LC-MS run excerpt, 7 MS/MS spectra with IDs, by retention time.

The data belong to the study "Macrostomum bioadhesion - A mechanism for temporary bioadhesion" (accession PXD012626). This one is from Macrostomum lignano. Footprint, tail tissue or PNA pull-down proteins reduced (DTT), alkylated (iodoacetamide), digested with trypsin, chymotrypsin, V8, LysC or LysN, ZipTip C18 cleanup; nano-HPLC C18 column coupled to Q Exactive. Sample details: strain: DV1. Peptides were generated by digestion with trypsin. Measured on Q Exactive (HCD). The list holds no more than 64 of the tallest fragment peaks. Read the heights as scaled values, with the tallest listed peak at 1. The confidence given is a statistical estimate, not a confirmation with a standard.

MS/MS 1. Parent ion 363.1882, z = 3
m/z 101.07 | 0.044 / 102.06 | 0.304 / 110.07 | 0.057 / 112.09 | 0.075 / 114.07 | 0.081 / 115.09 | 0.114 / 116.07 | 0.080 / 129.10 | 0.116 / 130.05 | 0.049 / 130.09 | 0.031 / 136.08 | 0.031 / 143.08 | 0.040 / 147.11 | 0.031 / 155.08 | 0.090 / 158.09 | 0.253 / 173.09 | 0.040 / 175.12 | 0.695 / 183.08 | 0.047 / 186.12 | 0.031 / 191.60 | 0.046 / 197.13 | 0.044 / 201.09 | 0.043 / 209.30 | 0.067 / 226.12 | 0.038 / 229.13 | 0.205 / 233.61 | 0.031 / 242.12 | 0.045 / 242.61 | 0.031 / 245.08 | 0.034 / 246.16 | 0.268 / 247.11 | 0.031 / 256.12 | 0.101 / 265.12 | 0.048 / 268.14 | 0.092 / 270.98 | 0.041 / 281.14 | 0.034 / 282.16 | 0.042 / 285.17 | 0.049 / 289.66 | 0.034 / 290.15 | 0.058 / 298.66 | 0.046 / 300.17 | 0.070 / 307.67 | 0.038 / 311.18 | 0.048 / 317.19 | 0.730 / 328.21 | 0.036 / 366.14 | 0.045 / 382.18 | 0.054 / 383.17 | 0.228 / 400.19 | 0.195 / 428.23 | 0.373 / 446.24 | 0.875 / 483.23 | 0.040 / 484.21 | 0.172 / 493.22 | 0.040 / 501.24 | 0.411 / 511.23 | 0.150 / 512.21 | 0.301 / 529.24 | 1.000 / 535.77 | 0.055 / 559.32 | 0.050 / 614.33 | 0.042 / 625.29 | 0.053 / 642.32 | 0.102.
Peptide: QRDEIEAAR, probability 99%
Calculated monoisotopic mass: 1086.5418 Da
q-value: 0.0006
What each peak is:
101.07 → a1
102.06 → E immonium
112.09 → R-NH3 immonium
115.09 → int(AA-CO)
143.08 → int(AA)
158.09 → y1-NH3
173.09 → int(EA-CO)
175.12 → y1
183.08 → int(EA-H2O)
191.60 → b3-H2O²⁺
201.09 → int(EA)
229.13 → y2-NH3
245.08 → int(DE)
246.16 → y2
256.12 → b4-H2O²⁺
265.12 → b4²⁺
268.14 → b2-NH3
285.17 → b2
300.17 → y3-NH3
317.19 → y3
382.18 → b3-H2O
383.17 → b3-NH3
400.19 → b3
428.23 → y4-H2O
446.24 → y4
501.24 → a4
511.23 → b4-H2O
512.21 → b4-NH3
529.24 → b4
559.32 → y5
614.33 → a5
625.29 → b5-NH3
642.32 → b5

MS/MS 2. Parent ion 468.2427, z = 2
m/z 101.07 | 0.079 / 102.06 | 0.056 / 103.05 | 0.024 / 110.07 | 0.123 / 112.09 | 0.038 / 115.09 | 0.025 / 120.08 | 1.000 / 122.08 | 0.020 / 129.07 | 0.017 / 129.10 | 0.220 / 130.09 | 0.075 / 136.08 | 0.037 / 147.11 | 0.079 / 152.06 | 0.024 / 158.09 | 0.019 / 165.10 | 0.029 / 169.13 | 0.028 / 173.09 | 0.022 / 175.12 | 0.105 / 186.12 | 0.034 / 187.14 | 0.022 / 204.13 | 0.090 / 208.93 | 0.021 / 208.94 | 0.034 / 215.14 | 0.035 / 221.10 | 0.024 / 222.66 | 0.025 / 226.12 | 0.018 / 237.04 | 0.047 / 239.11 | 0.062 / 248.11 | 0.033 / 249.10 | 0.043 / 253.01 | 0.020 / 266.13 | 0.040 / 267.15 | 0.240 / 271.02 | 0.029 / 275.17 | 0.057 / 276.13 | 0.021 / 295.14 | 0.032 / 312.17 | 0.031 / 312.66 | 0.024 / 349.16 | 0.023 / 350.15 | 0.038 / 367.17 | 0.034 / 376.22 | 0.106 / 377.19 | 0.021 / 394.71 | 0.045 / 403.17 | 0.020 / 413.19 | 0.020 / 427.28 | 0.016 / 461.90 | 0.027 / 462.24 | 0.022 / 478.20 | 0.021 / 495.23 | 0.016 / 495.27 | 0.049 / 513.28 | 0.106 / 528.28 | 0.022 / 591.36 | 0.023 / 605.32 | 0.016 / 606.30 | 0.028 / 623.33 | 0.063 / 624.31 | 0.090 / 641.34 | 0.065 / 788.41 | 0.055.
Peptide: FFQHTAGK, probability 99%
Calculated monoisotopic mass: 934.4661 Da
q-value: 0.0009
What each peak is:
101.07 → Q immonium
110.07 → H immonium
120.08 → F immonium
129.07 → int(AG)
129.10 → y1-H2O
130.09 → y1-NH3
147.11 → y1
173.09 → int(TA)
186.12 → y2-H2O
204.13 → y2
221.10 → int(HT-H2O)
239.11 → int(HT)
266.13 → int(QH)
267.15 → a2
275.17 → y3
276.13 → int(FQ)
295.14 → b2
312.17 → y6-H2O²⁺
312.66 → y6-NH3²⁺
349.16 → int(QHT-H2O)
367.17 → int(QHT)
376.22 → y4
394.71 → y7²⁺
413.19 → int(FQH)
495.27 → y5-H2O
513.28 → y5
623.33 → y6-H2O
624.31 → y6-NH3
641.34 → y6
788.41 → y7

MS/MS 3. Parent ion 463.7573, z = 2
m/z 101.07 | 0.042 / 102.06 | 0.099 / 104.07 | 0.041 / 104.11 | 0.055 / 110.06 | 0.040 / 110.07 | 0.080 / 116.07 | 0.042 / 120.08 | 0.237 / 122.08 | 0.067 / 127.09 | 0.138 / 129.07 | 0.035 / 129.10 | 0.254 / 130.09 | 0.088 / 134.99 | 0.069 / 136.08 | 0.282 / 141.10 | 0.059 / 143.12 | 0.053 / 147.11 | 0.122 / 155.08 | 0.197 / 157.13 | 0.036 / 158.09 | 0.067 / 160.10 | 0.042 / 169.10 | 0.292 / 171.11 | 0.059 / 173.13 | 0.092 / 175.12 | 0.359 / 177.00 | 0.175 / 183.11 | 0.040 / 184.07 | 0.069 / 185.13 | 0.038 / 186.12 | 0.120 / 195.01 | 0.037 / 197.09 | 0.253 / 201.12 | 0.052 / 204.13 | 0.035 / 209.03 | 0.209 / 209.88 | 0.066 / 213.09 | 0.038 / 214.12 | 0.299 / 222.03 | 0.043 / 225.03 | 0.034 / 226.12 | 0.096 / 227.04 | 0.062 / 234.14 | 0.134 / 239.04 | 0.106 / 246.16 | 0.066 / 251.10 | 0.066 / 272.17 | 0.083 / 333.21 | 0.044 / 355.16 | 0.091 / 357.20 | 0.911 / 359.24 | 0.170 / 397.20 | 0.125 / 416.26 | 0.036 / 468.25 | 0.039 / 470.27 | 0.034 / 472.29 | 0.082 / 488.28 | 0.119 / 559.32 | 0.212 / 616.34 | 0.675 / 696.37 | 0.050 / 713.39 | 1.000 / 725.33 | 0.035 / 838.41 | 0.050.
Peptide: VNPGAELAR, probability 99%
Calculated monoisotopic mass: 925.4981 Da
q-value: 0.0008
What each peak is:
101.07 → int(GA-CO)
102.06 → E immonium
127.09 → int(PG-CO)
129.07 → int(GA)
155.08 → int(PG)
157.13 → int(LA-CO)
158.09 → y1-NH3
175.12 → y1
185.13 → int(LA)
186.12 → a2
197.09 → b2-NH3
214.12 → b2
226.12 → int(PGA)
246.16 → y2
355.16 → int(PGAE)
357.20 → y7²⁺
359.24 → y3
468.25 → int(PGAEL)
470.27 → y4-H2O
488.28 → y4
559.32 → y5
616.34 → y6
696.37 → y7-NH3
713.39 → y7

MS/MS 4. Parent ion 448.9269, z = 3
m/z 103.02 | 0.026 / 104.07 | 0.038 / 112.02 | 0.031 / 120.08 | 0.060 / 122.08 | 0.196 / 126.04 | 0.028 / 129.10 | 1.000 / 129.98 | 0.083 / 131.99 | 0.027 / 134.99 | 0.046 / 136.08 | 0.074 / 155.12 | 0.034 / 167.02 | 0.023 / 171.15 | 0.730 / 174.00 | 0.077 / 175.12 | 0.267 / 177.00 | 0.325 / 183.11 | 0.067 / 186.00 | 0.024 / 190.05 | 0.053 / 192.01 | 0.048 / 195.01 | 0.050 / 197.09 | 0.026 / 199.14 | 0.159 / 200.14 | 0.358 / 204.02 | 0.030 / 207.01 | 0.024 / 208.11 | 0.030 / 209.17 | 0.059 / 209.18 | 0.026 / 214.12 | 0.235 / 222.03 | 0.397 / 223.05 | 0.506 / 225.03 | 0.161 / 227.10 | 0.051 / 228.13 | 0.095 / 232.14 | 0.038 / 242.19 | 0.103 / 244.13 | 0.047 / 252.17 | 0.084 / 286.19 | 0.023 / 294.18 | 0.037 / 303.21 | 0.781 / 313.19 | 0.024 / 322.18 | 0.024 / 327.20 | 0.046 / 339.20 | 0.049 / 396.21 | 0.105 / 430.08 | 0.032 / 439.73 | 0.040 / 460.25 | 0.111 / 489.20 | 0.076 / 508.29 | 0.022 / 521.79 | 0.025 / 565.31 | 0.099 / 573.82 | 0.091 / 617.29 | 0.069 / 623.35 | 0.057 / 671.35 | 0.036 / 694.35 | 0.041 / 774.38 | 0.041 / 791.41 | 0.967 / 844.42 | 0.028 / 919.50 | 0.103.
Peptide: VVNLKPEFDKR, probability 99%
Calculated monoisotopic mass: 1343.7561 Da
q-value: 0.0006
What each peak is:
120.08 → F immonium
171.15 → a2
175.12 → y1
199.14 → b2
200.14 → int(NL-CO)
214.12 → int(VN)
227.10 → int(PE)
228.13 → int(NL)
242.19 → int(LK)
244.13 → int(DK)
286.19 → y2-NH3
303.21 → y2
313.19 → b3
327.20 → int(VNL)
396.21 → y6²⁺
460.25 → y7²⁺
489.20 → int(PEFD)
565.31 → y4
573.82 → y9²⁺
617.29 → int(PEFDK)
623.35 → y10²⁺
694.35 → y5
774.38 → y6-NH3
791.41 → y6
919.50 → y7

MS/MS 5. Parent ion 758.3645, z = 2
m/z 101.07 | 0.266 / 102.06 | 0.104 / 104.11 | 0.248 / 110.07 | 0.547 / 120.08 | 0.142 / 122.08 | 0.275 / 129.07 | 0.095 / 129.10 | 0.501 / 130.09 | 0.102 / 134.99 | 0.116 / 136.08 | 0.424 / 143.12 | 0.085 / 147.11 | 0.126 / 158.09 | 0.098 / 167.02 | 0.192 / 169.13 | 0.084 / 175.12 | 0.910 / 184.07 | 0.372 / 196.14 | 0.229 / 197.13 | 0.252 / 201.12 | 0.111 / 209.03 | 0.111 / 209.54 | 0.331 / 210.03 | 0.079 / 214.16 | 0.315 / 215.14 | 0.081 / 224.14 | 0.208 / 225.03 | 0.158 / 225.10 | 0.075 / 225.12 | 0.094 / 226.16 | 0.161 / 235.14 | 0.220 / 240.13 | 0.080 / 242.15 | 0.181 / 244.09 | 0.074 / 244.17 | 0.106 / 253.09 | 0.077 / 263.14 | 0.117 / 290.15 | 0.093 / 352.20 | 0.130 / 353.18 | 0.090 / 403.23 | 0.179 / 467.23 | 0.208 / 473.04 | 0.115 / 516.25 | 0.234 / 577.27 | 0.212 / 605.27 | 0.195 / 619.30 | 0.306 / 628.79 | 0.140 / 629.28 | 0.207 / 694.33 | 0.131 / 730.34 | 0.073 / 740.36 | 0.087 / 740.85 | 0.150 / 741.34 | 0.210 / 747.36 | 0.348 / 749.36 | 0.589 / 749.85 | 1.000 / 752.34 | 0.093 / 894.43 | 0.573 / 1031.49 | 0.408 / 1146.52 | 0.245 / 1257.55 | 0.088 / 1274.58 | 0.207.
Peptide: QLQDHFQSEIDR, probability 99%
Calculated monoisotopic mass: 1514.7114 Da
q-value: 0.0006
What each peak is:
101.07 → a1
102.06 → E immonium
110.07 → H immonium
120.08 → F immonium
158.09 → y1-NH3
175.12 → y1
214.16 → a2
224.14 → b2-H2O
225.10 → int(DH-CO)
225.12 → b2-NH3
242.15 → b2
244.09 → int(QD)
253.09 → int(DH)
290.15 → y2
352.20 → b3-H2O
353.18 → b3-NH3
403.23 → y3
467.23 → b4-H2O
516.25 → y8²⁺
605.27 → b5-NH3
619.30 → y5
628.79 → y10-H2O²⁺
629.28 → y10-NH3²⁺
694.33 → y11²⁺
730.34 → y6-NH3
747.36 → y6
749.36 → prec-H2O²⁺
749.85 → prec-NH3²⁺
752.34 → b6-NH3
894.43 → y7
1031.49 → y8
1146.52 → y9
1257.55 → y10-NH3
1274.58 → y10

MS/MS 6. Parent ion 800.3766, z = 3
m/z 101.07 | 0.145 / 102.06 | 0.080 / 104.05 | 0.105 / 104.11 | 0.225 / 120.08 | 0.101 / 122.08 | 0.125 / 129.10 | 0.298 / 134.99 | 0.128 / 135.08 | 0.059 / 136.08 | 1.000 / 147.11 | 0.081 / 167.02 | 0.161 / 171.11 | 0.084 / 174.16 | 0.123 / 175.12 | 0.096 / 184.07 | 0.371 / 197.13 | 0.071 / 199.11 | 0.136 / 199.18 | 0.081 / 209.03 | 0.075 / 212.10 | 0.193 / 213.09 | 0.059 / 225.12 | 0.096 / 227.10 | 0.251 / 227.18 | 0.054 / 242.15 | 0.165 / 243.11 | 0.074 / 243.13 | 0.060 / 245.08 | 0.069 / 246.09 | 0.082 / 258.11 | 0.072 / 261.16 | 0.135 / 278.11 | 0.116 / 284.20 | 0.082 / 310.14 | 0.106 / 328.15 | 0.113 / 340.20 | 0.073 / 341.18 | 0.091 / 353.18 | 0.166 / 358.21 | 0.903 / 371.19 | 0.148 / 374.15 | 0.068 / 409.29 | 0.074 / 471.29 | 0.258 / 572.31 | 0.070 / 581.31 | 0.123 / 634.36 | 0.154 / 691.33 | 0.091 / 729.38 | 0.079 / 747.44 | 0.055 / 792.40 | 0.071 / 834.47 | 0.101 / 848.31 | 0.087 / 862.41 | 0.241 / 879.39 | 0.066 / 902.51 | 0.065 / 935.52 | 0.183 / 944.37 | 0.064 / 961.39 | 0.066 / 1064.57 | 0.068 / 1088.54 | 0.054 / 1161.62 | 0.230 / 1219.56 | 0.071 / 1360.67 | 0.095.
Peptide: MNQETDELYNPETSLYLPNK, probability 99%
Calculated monoisotopic mass: 2398.0999 Da
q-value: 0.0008
What each peak is:
101.07 → Q immonium
102.06 → E immonium
104.05 → M immonium
129.10 → y1-H2O
136.08 → Y immonium
147.11 → y1
199.11 → int(PE-CO)
212.10 → int(NP)
225.12 → int(EL-H2O)
227.10 → int(PE)
243.11 → int(NQ)
243.13 → int(EL)
245.08 → int(DE)
246.09 → b2
258.11 → int(QE)
261.16 → y2
278.11 → int(YN)
310.14 → int(PET-H2O)
328.15 → int(PET)
340.20 → y3-H2O
341.18 → y3-NH3
358.21 → y3
374.15 → b3
471.29 → y4
572.31 → y10-H2O²⁺
581.31 → y10²⁺
634.36 → y5
691.33 → int(PETSLY)
747.44 → y6
834.47 → y7
848.31 → b7
935.52 → y8
944.37 → b8-NH3
961.39 → b8
1064.57 → y9
1161.62 → y10

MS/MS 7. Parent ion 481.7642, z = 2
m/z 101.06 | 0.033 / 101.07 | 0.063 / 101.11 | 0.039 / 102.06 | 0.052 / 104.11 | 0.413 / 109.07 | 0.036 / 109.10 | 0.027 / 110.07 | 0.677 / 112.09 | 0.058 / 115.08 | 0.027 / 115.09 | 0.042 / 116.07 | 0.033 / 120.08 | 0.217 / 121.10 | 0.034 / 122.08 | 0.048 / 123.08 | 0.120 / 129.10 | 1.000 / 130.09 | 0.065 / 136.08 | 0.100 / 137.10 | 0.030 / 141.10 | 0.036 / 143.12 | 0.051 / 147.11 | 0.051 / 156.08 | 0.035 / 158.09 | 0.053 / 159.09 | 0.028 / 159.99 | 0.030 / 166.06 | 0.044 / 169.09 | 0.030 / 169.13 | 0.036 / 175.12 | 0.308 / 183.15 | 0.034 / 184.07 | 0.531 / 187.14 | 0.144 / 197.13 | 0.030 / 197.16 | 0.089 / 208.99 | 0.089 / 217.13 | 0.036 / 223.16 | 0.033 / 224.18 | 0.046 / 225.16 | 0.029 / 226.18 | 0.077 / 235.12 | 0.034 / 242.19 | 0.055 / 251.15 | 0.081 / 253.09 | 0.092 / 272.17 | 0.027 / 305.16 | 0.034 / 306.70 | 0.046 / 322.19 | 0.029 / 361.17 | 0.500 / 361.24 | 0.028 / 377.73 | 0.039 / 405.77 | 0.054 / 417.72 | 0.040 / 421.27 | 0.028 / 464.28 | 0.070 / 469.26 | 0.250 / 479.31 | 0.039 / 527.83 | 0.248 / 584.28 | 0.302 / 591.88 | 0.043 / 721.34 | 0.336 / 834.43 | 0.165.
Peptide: KLHDFFR, probability 99%
Calculated monoisotopic mass: 961.5134 Da
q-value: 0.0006
What each peak is:
101.11 → a1
110.07 → H immonium
112.09 → R-NH3 immonium
120.08 → F immonium
158.09 → y1-NH3
175.12 → y1
223.16 → int(LH-CO)
224.18 → b2-H2O
225.16 → b2-NH3
242.19 → b2
251.15 → int(LH)
253.09 → int(HD)
305.16 → y2-NH3
322.19 → y2
361.17 → y5²⁺
361.24 → b3-H2O
417.72 → y6²⁺
469.26 → y3
584.28 → y4
721.34 → y5
834.43 → y6